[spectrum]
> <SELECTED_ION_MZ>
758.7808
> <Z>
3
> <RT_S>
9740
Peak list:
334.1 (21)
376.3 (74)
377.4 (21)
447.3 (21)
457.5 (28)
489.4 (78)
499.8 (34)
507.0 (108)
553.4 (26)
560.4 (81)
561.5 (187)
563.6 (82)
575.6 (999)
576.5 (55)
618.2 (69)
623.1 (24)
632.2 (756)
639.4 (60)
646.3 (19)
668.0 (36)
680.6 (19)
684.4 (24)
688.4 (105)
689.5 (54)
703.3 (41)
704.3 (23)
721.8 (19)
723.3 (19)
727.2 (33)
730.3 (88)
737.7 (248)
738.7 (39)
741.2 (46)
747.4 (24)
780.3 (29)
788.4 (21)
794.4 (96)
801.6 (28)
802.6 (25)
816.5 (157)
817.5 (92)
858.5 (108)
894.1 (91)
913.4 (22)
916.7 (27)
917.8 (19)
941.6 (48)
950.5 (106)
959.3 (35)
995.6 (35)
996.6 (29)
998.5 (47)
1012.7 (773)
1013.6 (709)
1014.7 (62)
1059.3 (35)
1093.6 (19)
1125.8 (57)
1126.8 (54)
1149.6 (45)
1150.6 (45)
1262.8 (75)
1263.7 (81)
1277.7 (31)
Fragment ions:
376.3 → y1
489.4 → y2
560.4 → y3
688.4 → y4
801.6 → y5
1012.7 → y7
1125.8 → y8
563.6 → y8++
730.3 → y11++
703.3 → b4
816.5 → b5
913.4 → b6
1149.6 → b8
575.6 → b8++
737.7 → b11++
794.4 → b12++
858.5 → b13++
950.5 → b15++
507.0 → y7++ or b7++
632.2 → y9++ or b9++
377.4 → y1 isotope
689.5 → y4 isotope
704.3 → b4 isotope
817.5 → b5 isotope
Putative IDs:
1. [+229.1629]-ETENIPVHLPNIQALK[+229.1629] 0.99
Mass error: +2.5 ppm
Intensity explained: 65%
Backbone bonds with an ion: 10 of 15
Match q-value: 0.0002
Species: Homo sapiens
Observed mass: 2273.321 Da
Stretches of unproven order: E1-N4, V7-H8, P10-N11

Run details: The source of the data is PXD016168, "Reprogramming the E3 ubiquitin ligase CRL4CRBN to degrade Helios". The origin of the sample is Homo sapiens. Recorded for this sample: run type: fraction series; strain: Jurkat; material: cells; health: T-cell acute lymphoblastic leukemia cell line; time: 4 hours; tmt channels: vehicle (DMSO) x3, ALV1 1 µM, ALV2 1 µM; fraction: 7. Protein cleavage by trypsin. Recorded with CID fragmentation (instrument: Orbitrap Fusion Lumos). MS2 resolution: low (0.5 m/z tolerance).